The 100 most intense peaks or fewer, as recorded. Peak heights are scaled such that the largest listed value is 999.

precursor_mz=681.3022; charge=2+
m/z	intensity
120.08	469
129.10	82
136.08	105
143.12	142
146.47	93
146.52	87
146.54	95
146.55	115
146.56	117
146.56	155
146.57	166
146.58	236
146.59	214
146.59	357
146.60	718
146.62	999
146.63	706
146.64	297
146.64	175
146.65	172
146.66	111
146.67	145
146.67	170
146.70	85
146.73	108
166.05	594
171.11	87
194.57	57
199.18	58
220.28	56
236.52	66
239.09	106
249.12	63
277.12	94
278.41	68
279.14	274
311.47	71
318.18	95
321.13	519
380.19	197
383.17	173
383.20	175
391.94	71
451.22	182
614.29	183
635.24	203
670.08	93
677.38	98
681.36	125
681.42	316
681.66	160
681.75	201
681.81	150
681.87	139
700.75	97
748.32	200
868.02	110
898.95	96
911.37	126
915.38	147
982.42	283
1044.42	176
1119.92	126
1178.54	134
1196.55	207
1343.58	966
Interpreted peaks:
y1 +M[Oxidation]	166.05
y2 +L	279.14
y3 +T	380.19
y4 +A	451.22
y5 +Y	614.29
y8 +GDE	915.38
y9 +E	1044.42
b2 +GL	171.11
b3 +F	318.18
b7	748.32
b8 +Y	911.37
b9 +A	982.42
b11 +TL	1196.55
b11-H2O	1178.54
a2	143.12
imm F	120.08
imm Y	136.08
Candidate sequences:
  GLFEGDEYATLM[Oxidation] (0.99)
Mods: oxidation on M12; Elemental formula: C60H88N12O22S; Matched intensity: 27%

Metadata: Organism: Homo sapiens. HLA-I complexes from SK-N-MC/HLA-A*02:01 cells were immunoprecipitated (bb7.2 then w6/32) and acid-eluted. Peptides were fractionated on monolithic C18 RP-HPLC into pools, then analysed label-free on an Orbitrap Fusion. These are peptides measured without any protease digest. Source instrument: Orbitrap Fusion.